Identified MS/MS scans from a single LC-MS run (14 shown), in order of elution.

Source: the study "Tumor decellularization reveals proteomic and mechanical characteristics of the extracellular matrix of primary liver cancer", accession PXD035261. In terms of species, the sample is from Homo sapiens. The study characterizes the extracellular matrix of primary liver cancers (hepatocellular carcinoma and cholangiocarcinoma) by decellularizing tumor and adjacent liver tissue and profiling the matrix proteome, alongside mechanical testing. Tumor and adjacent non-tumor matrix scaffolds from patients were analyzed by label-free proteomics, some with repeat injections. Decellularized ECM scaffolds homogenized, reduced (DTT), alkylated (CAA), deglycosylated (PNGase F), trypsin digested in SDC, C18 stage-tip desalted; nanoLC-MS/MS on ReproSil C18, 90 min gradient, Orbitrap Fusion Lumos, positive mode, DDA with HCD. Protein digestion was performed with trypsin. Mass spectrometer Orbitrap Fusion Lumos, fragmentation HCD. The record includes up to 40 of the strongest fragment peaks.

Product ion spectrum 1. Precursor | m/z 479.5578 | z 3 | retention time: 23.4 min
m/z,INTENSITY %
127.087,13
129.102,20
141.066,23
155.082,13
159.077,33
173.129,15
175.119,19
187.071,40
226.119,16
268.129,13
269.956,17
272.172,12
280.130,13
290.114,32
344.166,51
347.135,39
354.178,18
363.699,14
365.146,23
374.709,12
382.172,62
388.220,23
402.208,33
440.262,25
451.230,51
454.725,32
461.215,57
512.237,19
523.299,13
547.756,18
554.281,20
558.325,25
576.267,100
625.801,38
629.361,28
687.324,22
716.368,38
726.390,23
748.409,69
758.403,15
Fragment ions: y1 +R (175.119); y4 +GYK (523.299); y6 +PQ (748.409); y6++ (374.709); y7++ +C(+57.02) (454.725); y8++ +D (512.237); y9++ +A (547.756); y10++ +G (576.267); y11++ +V (625.801); b2 +GE (187.071); b3-H2O (268.129); a2 (159.077)
Sequences that fit: {"GEVGADC(+57.02)PQGYKR": 0.99}
Modified residues: carbamidomethylation on C7 | Molecular formula: C59H93N19O21S | Calculated monoisotopic mass: 1435.6514 Da | Error: +0.1 ppm | Explained intensity: 35% | Measured neutral mass: 1435.652 Da | Residues whose order the peaks leave open: G1-E2, P8-Q9, G10-K12

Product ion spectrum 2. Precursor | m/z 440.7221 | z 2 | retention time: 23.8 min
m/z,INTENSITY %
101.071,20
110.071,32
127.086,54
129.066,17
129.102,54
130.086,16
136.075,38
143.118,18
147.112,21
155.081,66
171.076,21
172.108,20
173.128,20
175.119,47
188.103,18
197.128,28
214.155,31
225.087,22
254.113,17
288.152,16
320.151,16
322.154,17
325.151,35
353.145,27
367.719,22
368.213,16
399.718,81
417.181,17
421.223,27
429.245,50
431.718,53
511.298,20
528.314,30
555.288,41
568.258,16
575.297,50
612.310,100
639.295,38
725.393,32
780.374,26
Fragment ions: y1 +R (175.119); y2 +M(+15.99) (322.154); y3 +V (421.223); y4 +M(+15.99) (568.258); y5 +A (639.295); y5++ (320.151); y5-CH4SO (575.297); y5-CH4SO++ (288.152); a1 (101.071); a2 (214.155); p-H2O++ (431.718)
Sequences that fit: {"QLAM(+15.99)VM(+15.99)R": 0.99}
Modified residues: oxidation on M4 and oxidation on M6 | Molecular formula: C35H65N11O11S2 | Calculated monoisotopic mass: 879.4306 Da | Error: -1.1 ppm | Explained intensity: 26% | Measured neutral mass: 879.430 Da | Residues whose order the peaks leave open: Q1-L2

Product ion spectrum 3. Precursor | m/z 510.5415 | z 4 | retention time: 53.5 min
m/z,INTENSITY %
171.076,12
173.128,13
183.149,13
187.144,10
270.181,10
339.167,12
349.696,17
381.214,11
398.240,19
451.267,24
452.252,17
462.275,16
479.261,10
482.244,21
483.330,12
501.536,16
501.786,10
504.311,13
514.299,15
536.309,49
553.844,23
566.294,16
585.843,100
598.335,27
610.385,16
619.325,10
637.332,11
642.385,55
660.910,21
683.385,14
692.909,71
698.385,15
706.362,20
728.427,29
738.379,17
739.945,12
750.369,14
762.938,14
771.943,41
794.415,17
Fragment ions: y9++ (536.309); y10++ +V (585.843); y11++ +L (642.385); y12++ +T (692.909); y12+++ (462.275); y13++ +A (728.427); y14++ +S (771.943); y9-CH4SO++ (504.311); y10-CH4SO++ (553.844); y11-CH4SO++ (610.385); y12-CH4SO++ (660.910); y14-CH4SO++ (739.945); y14-H2O++ (762.938); b5-H2O (479.261); b6-H2O (566.294); b7-H2O (637.332); b8-H2O (738.379)
Sequences that fit: {"QTGPISATLVM(+15.99)TRPIKGPR": 0.90}
Modified residues: oxidation on M11 | Molecular formula: C88H155N27O26S | Calculated monoisotopic mass: 2038.1357 Da | Error: +0.6 ppm | Explained intensity: 60% | Measured neutral mass: 2038.137 Da | Residues whose order the peaks leave open: Q1-I5, M11-R19

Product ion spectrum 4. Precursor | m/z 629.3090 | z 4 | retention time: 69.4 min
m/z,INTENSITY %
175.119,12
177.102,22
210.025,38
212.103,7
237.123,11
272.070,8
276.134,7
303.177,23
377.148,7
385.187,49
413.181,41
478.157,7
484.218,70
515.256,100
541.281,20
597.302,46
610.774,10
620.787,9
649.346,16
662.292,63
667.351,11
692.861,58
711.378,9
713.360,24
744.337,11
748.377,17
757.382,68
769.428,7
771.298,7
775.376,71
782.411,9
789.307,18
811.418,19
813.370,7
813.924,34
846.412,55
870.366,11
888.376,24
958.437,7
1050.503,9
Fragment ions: y6 (769.428); y11++ (649.346); y12++ +S (692.861); y13++ +E (757.382); y14++ +L (813.924); y19+++ (713.360); b4 (377.148); b8 (789.307); b9 +V (888.376); y13-H2O++ (748.377); b3-H2O (212.103); b8-H2O (771.298); b9-H2O (870.366)
Sequences that fit: {"GTAM(+15.99)PGEEVLESSQEALHVTERK": 0.90}
Modified residues: oxidation on M4 | Molecular formula: C104H172N30O40S | Calculated monoisotopic mass: 2513.2068 Da | Error: +0.0 ppm | Explained intensity: 29% | Measured neutral mass: 2513.207 Da | Residues whose order the peaks leave open: G1-M4, P5-E8, S13-L17, H18-K23

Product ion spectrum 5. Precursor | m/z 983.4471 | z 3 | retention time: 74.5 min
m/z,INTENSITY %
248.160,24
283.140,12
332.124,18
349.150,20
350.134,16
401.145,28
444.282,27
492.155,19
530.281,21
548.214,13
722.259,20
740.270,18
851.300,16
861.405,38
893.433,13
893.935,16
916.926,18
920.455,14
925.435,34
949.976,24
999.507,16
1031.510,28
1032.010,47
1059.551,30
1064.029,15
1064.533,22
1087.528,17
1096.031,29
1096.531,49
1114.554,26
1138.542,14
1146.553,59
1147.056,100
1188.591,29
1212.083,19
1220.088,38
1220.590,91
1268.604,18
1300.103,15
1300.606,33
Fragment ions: y2 +TK (248.160); y4 +PV (444.282); y10 (1059.551); y10++ (530.281); y15++ (861.405); y16++ +Q (925.435); y18++ +VL (1031.510); y19++ +E (1096.031); y20++ +T (1146.553); y21++ +F (1220.088); y22++ +C(+57.02) (1300.103); b3 +EGY (350.134); y16-CH4SO++ (893.433); y16-NH3++ (916.926); y18-CH4SO++ (999.507); y19-CH4SO++ (1064.029); y19-NH3++ (1087.528); y20-CH4SO++ (1114.554); b3-H2O (332.124); b4-H2O (492.155); b6-H2O (740.270); y16-CH4SO++ M+1 (893.935); y18++ M+1 (1032.010); y19-CH4SO++ M+1 (1064.533); y19++ M+1 (1096.531); y20++ M+1 (1147.056); y21++ M+1 (1220.590); y22++ M+1 (1300.606)
Sequences that fit: {"EGYC(+57.02)FTEVLQNM(+15.99)C(+57.02)QIGSSNRNPVTK": 0.90}
Modified residues: carbamidomethylation on C4, oxidation on M12 and carbamidomethylation on C13 | Molecular formula: C122H194N36O43S3 | Calculated monoisotopic mass: 2947.3263 Da | Error: -2.3 ppm | Explained intensity: 80% | Measured neutral mass: 2947.319 Da | Residues whose order the peaks leave open: E1-Y3, V8-L9, N11-I15, G16-N21, P22-V23, T24-K25

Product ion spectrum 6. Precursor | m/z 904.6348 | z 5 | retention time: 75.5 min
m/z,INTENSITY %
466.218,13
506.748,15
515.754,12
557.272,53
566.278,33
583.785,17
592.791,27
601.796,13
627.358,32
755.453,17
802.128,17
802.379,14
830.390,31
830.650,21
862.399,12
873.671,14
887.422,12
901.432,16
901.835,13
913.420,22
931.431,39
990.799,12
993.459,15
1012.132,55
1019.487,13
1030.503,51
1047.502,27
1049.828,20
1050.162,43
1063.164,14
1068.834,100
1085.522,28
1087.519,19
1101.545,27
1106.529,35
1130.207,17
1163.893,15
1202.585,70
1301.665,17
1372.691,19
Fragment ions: y5 (627.358); y6 +K (755.453); y9 +AC(+57.02)D (1101.545); y11 +SI (1301.665); y18++ (1087.519); y25+++ (1012.132); y26+++ +I (1049.828); y27+++ +G (1068.834); y28+++ +I (1106.529); y29+++ +A (1130.207); b7 (830.390); b8 +T (931.431); b8++ (466.218); b9 +V (1030.503); b9++ (515.754); b10++ +T (566.278); b11 +A (1202.585); b11++ (601.796); b13 +IG (1372.691); b31+++ (1163.893); b8-H2O (913.420); b9-H2O++ (506.748); b10-H2O++ (557.272); b11-H2O++ (592.791); y26+++ M+1 (1050.162)
Sequences that fit: {"ALC(+57.02)DRDVTVTAIGIGDM(+15.99)FHEKHESENLYSIAC(+57.02)DKPQQVR": 0.90}
Modified residues: carbamidomethylation on C3, oxidation on M17 and carbamidomethylation on C32 | Molecular formula: C191H304N56O65S3 | Calculated monoisotopic mass: 4518.1366 Da | Error: +0.2 ppm | Explained intensity: 77% | Measured neutral mass: 4518.138 Da | Residues whose order the peaks leave open: A1-V7, G15-K21, H22-Y28, S29-I30, C32-D33, P35-R39

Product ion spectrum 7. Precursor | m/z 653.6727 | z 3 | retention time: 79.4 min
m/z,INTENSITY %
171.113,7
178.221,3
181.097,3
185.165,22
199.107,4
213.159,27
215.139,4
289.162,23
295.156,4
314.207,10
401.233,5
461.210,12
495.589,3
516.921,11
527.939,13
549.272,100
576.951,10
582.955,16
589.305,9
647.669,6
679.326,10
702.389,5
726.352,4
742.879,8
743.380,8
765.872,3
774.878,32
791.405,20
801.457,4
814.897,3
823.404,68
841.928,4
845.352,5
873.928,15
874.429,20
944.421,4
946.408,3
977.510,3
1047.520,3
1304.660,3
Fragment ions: y2 +NR (289.162); y4 +GD (461.210); y5 +K (589.305); y5++ (295.156); y6 +L (702.389); y7 +V (801.457); y7++ (401.233); y9 +MD (1047.520); y12 +GTV (1304.660); y13++ +M(+15.99) (726.352); y14++ +P (774.878); y15++ +P (823.404); y15+++ (549.272); y16++ +T (873.928); y16+++ (582.955); b2 +VL (213.159); b3 +T (314.207); y14-CH4SO++ (742.879); y14-H2O++ (765.872); y15-CH4SO++ (791.405); y15-NH3++ (814.897); y16-CH4SO++ (841.928); a2 (185.165); p-H2O+++ (647.669); int TP-CO (171.113); int TP-H2O (181.097); int TP (199.107); int LT (215.139); y14-CH4SO++ M+1 (743.380); y16++ M+1 (874.429)
Sequences that fit: {"VLTPPM(+15.99)GTVMDVLKGDNR": 0.98}
Modified residues: oxidation on M6 | Molecular formula: C83H143N23O27S2 | Calculated monoisotopic mass: 1957.9965 Da | Error: -0.1 ppm | Explained intensity: 87% | Measured neutral mass: 1957.996 Da | Residues whose order the peaks leave open: V1-L2, G7-V9, M10-D11, G15-D16, N17-R18

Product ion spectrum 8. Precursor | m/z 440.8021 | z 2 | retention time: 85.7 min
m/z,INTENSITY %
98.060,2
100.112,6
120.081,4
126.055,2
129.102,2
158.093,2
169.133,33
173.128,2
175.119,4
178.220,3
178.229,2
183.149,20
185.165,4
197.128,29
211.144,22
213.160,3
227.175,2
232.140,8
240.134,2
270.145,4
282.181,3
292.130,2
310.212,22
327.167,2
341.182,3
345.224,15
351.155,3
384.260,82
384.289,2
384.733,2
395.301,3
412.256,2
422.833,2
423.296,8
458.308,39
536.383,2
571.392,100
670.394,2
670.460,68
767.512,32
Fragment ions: y1 +R (175.119); y2 +G (232.140); y3 +L (345.224); y4 +L (458.308); y5 +L (571.392); y6 +V (670.460); y7 +P (767.512); y7++ (384.260); b2 +LP (211.144); b3 +V (310.212); b4 +L (423.296); b5 +L (536.383); y1-NH3 (158.093); a2 (183.149); a4 (395.301); int PV-CO (169.133); int VL-CO (185.165); int PV (197.128); int VL (213.160); int LL (227.175)
Sequences that fit: {"LPVLLLGR": 0.99}
Modified residues: none | Molecular formula: C42H77N11O9 | Calculated monoisotopic mass: 879.5906 Da | Error: -1.1 ppm | Explained intensity: 91% | Measured neutral mass: 879.590 Da | Residues whose order the peaks leave open: none

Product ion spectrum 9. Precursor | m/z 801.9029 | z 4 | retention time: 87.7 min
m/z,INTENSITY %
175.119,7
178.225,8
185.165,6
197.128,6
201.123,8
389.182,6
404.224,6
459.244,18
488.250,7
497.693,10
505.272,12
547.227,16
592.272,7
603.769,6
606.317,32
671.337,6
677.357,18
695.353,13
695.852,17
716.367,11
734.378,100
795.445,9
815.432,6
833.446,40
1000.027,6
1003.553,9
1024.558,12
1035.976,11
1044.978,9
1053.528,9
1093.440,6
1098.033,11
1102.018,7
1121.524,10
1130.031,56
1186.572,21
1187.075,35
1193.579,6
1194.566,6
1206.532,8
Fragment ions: y1 +R (175.119); y3 +TQ (404.224); y4 +T (505.272); y5 +T (606.317); y6 +A (677.357); y7 +G (734.378); y8 +V (833.446); y10 +GI (1003.553); y19++ (1000.027); b9++ (497.693); b10 +V (1093.440); b10++ (547.227); b11 +L (1206.532); b11++ (603.769); b19++ (1044.978); b21++ +LG (1130.031); b22++ +I (1186.572); y4-NH3 (488.250); y7-H2O (716.367); y8-H2O (815.432); b19-H2O++ (1035.976); b21-NH3++ (1121.524); b22++ M+1 (1187.075)
Sequences that fit: {"M(+15.99)EGM(+15.99)KGC(+57.02)PAVLPIDHVYGTLGIVGATTTQR": 0.90}
Modified residues: oxidation on M1, oxidation on M4 and carbamidomethylation on C7 | Molecular formula: C137H226N38O44S3 | Calculated monoisotopic mass: 3203.5777 Da | Error: +1.5 ppm | Explained intensity: 74% | Measured neutral mass: 3203.582 Da | Residues whose order the peaks leave open: M1-A9, P12-T19, T28-Q29

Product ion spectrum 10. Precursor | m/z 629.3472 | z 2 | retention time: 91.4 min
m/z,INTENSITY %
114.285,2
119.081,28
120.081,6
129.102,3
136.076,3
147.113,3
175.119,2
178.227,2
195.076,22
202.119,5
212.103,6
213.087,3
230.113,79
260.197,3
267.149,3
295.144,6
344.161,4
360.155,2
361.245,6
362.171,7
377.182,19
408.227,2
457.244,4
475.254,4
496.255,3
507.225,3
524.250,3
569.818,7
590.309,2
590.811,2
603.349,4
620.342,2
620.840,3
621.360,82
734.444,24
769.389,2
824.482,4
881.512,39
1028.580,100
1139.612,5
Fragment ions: y1 +K (147.113); y2 +I (260.197); y3 +T (361.245); y5 +PY (621.360); y6 +I (734.444); y7 +F (881.512); y8 +F (1028.580); b2 +TQ (230.113); b3 +F (377.182); b4 +F (524.250); y1-H2O (129.102); y5-H2O (603.349); y9-NH3 (1139.612); y9-H2O++ (569.818); b2-H2O (212.103); b2-NH3 (213.087); b3-NH3 (360.155); b4-NH3 (507.225); a2 (202.119); a4 (496.255); p-H2O++ (620.342); p-NH3++ (620.840); int FF-CO (267.149); int FF (295.144); int PYT-H2O (344.161); int PYT (362.171); int FFI (408.227); int IPYT (475.254); immonium F (120.081); immonium Y (136.076)
Sequences that fit: {"TQFFIPYTIK": 0.99}
Modified residues: none | Molecular formula: C63H92N12O15 | Calculated monoisotopic mass: 1256.6805 Da | Error: -0.5 ppm | Explained intensity: 86% | Measured neutral mass: 1256.680 Da | Residues whose order the peaks leave open: T1-Q2, P6-Y7

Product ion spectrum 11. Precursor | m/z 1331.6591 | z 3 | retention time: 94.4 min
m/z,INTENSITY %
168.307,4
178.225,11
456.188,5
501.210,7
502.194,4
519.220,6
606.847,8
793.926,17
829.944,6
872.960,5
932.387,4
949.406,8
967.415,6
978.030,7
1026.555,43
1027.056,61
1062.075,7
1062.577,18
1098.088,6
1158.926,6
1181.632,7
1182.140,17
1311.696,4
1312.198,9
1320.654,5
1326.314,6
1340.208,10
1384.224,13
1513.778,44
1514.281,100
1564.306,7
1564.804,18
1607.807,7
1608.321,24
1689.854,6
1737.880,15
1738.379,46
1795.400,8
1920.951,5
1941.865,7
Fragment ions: y10++ (606.847); y13++ +PNY (793.926); y15++ +SA (872.960); y17++ +PL (978.030); y18++ +P (1026.555); y19++ +A (1062.075); y22++ +PAA (1181.632); y24++ +PY (1311.696); y25++ +G (1340.208); y28++ +PYS (1513.778); y29++ +T (1564.306); y30++ +S (1607.807); y32++ +PY (1737.880); b5 (519.220); b9 (967.415); b19 (1941.865); b5-H2O (501.210); b5-NH3 (502.194); b9-H2O (949.406); y18++ M+1 (1027.056); y19++ M+1 (1062.577); y22++ M+1 (1182.140); y24++ M+1 (1312.198); y28++ M+1 (1514.281); y29++ M+1 (1564.804); y30++ M+1 (1608.321); y32++ M+1 (1738.379)
Sequences that fit: {"GPYSNPYSTPYSGPYPAAAPPLSAPNYPTISRPLIC(+57.02)R": 0.90}
Modified residues: carbamidomethylation on C36 | Molecular formula: C183H270N46O53S | Calculated monoisotopic mass: 3991.9567 Da | Error: -0.3 ppm | Explained intensity: 86% | Measured neutral mass: 3991.955 Da | Residues whose order the peaks leave open: G1-N5, P6-Y7, P10-S12, P14-Y15, P16-A18, P21-L22, S23-A24, P25-Y27, P28-R37

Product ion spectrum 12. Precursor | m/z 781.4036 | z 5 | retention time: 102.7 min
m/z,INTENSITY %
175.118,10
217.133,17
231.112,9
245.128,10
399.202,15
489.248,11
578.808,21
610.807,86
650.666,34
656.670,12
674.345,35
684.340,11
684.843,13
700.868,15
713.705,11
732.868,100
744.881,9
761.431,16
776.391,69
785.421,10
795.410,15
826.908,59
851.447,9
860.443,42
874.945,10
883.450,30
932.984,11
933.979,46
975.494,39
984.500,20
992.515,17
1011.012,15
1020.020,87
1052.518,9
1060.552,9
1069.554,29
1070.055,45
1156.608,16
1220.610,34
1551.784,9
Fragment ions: y1 +R (175.118); y6 (761.431); y9 +SGM(+15.99) (1052.518); y11 +PA (1220.610); y11++ (610.807); y12++ +F (684.340); y13++ +P (732.868); y15++ +TS (826.908); y16++ +L (883.450); y17++ +V (932.984); b16 (1551.784); b16++ (776.391); b18++ +PA (860.443); b19++ +F (933.979); b20++ +T (984.500); b20+++ (656.670); b21++ +A (1020.020); b22++ +V (1069.554); y11-CH4SO (1156.608); y11-CH4SO++ (578.808); y13-CH4SO++ (700.868); y16-CH4SO++ (851.447); b20-H2O++ (975.494); b21-H2O++ (1011.012); b22-H2O++ (1060.552); int PF-CO (217.133); int PF (245.128); y12++ M+1 (684.843); b22++ M+1 (1070.055)
Sequences that fit: {"GGKPQFGLGELSAHATPAFTAVLTSPFPASGM(+15.99)PVKFDR": 0.90}
Modified residues: oxidation on M32 | Molecular formula: C178H272N46O51S | Calculated monoisotopic mass: 3901.9825 Da | Error: -0.2 ppm | Explained intensity: 84% | Measured neutral mass: 3901.982 Da | Residues whose order the peaks leave open: G1-T16, P17-A18, T24-S25, P28-A29, S30-M32, P33-D37

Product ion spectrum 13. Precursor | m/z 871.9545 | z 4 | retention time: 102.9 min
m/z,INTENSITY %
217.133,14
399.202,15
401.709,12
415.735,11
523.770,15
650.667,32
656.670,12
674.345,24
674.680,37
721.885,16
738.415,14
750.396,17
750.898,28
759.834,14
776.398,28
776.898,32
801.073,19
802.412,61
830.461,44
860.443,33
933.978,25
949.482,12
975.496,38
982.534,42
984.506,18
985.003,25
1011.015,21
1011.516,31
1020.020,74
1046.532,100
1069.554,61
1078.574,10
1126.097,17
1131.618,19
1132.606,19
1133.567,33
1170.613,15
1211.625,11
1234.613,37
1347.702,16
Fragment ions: y8 (802.412); y8++ (401.709); y9 +F (949.482); y10 +P (1046.532); y10++ (523.770); y11 +S (1133.567); y12 +T (1234.613); y13 +L (1347.702); y24+++ (801.073); b16++ (776.398); b18++ +PA (860.443); b19++ +F (933.978); b20++ +T (984.506); b20+++ (656.670); b21++ +A (1020.020); b22++ +V (1069.554); b23++ +L (1126.097); y8-CH4SO (738.415); y10-CH4SO (982.534); y12-CH4SO (1170.613); y15-H2O++ (750.396); y15-NH3++ (750.898); b20-H2O++ (975.496); b21-H2O++ (1011.015); b21-NH3++ (1011.516); b25-NH3++ (1211.625); b16++ M+1 (776.898); b20++ M+1 (985.003)
Sequences that fit: {"GGKPQFGLGELSAHATPAFTAVLTSPFPASGM(+15.99)PVK": 0.90}
Modified residues: oxidation on M32 | Molecular formula: C159H246N40O46S | Calculated monoisotopic mass: 3483.7861 Da | Error: +0.8 ppm | Explained intensity: 77% | Measured neutral mass: 3483.789 Da | Residues whose order the peaks leave open: G1-L11, S12-T16, P17-A18, P28-K35

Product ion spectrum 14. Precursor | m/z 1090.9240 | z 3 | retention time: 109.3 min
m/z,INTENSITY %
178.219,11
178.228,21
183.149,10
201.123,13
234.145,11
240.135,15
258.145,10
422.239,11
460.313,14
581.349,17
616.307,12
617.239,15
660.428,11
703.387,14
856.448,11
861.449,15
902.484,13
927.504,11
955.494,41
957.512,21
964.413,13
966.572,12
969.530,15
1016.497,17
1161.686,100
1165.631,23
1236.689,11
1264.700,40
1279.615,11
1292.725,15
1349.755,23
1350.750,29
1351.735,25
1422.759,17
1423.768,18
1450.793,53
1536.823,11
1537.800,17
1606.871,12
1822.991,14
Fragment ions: y2 +SK (234.145); y4 +IL (460.313); y6 +TV (660.428); y11 (1161.686); y11++ (581.349); y12 +M (1292.725); y13 +G (1349.755); y14 +T (1450.793); y16 +GV (1606.871); b10 (955.494); b12 +PL (1165.631); b13 +V (1264.700); b14 +S (1351.735); b15 +A (1422.759); b16 +N (1536.823); b18++ +QG (861.449); a10 (927.504); int SL (201.123); int LSG-H2O (240.135); int LSG (258.145); y13 M+1 (1350.750); b15 M+1 (1423.768)
Sequences that fit: {"AGQRPSLSGTPLVSANQGVTGMPVSAFTVILSK": 0.90}
Modified residues: none | Molecular formula: C143H240N40O45S | Calculated monoisotopic mass: 3269.7442 Da | Error: +1.8 ppm | Explained intensity: 68% | Measured neutral mass: 3269.750 Da | Residues whose order the peaks leave open: A1-T10, P11-L12, P23-F27, T28-V29, S32-K33